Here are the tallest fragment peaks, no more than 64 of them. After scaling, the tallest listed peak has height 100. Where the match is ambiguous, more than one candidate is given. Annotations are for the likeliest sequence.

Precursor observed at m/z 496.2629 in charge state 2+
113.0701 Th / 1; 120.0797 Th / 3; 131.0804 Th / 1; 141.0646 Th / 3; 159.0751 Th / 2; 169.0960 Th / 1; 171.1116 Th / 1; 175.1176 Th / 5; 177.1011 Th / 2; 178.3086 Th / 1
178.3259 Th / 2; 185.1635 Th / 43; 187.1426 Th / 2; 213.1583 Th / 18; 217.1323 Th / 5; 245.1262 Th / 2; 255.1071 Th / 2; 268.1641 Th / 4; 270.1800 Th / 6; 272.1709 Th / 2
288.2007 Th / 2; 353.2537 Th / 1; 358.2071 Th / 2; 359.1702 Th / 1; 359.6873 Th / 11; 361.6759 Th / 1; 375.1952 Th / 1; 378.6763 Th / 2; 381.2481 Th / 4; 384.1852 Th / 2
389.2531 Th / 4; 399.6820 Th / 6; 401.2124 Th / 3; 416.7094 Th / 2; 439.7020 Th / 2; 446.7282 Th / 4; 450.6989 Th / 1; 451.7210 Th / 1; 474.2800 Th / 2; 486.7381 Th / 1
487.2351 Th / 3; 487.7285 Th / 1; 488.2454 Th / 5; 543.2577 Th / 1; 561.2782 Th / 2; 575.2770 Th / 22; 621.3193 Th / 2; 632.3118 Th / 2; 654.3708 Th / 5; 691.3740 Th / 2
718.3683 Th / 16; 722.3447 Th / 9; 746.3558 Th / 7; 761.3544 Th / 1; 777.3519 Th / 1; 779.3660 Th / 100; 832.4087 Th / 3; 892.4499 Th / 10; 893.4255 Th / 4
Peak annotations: {"y1": 175.1176, "y3": 401.2124, "y4": 488.2454, "y5": 575.2770, "y6": 722.3447, "y6^2": 361.6759, "y7": 779.3660, "y8": 892.4499, "y8^2": 446.7282, "b2": 213.1583, "b3": 270.1800, "y3-17": 384.1852, "y7-18": 761.3544, "a2": 185.1635, "LG internal": 171.1116, "F immonium": 120.0797}
Proposed sequence: VLGFSSPER (99%)
Calculated monoisotopic mass: 990.5134 Da | Cleavages seen: 7 of 8 | Precursor neutral mass: 990.511 Da | Stretches of unproven order: P7-E8

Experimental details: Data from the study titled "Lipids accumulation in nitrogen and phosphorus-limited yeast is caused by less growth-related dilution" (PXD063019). Species in the dataset: Yarrowia lipolytica and Rhodotorula toruloides. Experimental condition: strain: IFO0880; material: cells; method: label-free data-dependent acquisition, Orbitrap Fusion Lumos. Protease: trypsin. Method used for fragmentation: HCD.